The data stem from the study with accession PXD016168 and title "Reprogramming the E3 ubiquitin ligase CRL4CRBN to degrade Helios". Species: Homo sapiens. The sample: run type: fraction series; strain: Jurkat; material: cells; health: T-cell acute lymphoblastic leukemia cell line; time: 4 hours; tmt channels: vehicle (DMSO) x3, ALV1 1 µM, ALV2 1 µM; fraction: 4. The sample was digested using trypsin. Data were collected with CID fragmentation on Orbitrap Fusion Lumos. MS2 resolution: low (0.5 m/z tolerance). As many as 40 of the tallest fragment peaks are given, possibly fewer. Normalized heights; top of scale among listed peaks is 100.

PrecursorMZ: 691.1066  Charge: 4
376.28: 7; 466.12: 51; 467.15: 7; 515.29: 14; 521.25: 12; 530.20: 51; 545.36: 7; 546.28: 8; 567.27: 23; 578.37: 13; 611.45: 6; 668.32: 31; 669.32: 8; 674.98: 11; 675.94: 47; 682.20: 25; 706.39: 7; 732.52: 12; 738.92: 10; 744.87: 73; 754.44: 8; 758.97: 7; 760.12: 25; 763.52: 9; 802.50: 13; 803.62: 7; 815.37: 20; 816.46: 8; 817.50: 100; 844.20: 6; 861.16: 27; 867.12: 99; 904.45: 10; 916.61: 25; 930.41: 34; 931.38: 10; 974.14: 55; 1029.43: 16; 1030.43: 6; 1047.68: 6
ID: [+229.1629]-QGDPNYHPVLPWVVDFTTPHGR [near certain, 99%]
Molecular formula: C125[13C]4H186N33[15N]O34; Error: -0.1 ppm; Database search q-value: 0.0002; Protein match: WD repeat-containing protein 81 (WDR81, Q562E7); Species: Homo sapiens; Precursor neutral mass: 2760.397 Da
Ions assigned: {"y(4)": 466.12, "y(5)": 567.27, "y(6)": 668.32, "y(7)": 815.37, "y(8)": 930.41, "y(9)": 1029.43, "y(9)^2+": 515.29, "y(12)^2+": 706.39, "y(15)^2+": 861.16, "y(19)^3+": 744.87, "b(3)": 530.20, "b(6)": 904.45, "b(7)^2+": 521.25, "b(10)^2+": 675.94, "b(12)^2+": 817.50, "b(13)^2+": 867.12, "b(14)^2+": 916.61, "b(15)^2+": 974.14, "b(16)^2+": 1047.68, "y(4) isotope": 467.15, "y(6) isotope": 669.32, "y(7) isotope": 816.46, "y(8) isotope": 931.38, "y(9) isotope": 1030.43}